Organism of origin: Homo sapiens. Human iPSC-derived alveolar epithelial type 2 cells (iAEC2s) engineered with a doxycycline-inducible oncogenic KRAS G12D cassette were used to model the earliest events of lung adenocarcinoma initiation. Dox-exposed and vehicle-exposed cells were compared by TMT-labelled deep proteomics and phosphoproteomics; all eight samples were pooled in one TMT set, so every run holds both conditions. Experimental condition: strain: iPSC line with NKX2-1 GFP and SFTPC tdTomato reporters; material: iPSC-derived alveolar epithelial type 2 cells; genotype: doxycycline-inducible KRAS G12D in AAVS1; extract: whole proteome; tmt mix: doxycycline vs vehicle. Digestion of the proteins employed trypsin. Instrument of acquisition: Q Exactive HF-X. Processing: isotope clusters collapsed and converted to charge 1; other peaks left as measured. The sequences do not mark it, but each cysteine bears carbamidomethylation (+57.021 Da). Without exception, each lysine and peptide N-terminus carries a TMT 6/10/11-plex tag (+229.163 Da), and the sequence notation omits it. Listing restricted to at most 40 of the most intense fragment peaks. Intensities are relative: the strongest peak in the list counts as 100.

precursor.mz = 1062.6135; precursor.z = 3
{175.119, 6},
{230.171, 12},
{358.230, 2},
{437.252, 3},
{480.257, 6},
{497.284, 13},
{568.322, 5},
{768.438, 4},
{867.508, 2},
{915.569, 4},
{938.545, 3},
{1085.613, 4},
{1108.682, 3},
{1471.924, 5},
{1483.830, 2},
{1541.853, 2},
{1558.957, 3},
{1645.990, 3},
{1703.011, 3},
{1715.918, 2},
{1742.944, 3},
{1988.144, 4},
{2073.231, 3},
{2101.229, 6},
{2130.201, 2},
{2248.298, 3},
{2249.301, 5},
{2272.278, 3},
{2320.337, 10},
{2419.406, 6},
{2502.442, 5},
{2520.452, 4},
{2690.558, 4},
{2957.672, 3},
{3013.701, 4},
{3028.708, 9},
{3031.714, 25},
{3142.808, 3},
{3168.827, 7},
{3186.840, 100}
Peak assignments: 175.119 = y1 +R | 497.284 = y5 | 568.322 = y6 +A | 768.438 = y8 +TV | 867.508 = y9 +V | 938.545 = y10 +A | 1085.613 = y11 +F | 1483.830 = y15 | 358.230 = b2 +GA | 915.569 = b5 +AKE | 1471.924 = b9 | 1558.957 = b10 +S | 1645.990 = b11 +S | 1703.011 = b12 +G | 1988.144 = b15 +PTS | 2101.229 = b16 +L | 2248.298 = b17 +F | 480.257 = y5-NH3 | 2502.442 = b20-NH3 | 2073.231 = a16 | 230.171 = tag ion | 2249.301 = b17 isotope
Peptide call: GAAKEAAGKSSGPTSLFAVTVAPPGAR
How sure: 0.99
Modified residues: only the fixed ones
Formula: C133[13C]12H240N35[15N]3O41
Calculated monoisotopic mass: 3184.8177 Da
Error: +0.3 ppm
Explained intensity: 35%
Cleavages seen: 14 of 26
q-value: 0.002
Source protein: Heterogeneous nuclear ribonucleoprotein U (HNRNPU, Q00839)
Position in protein: 178-204
Neutral mass: 3184.819 Da
Residues whose order the peaks leave open: G1-A2, A3-E5, A6-K9, P13-S15, T20-V21, P23-A26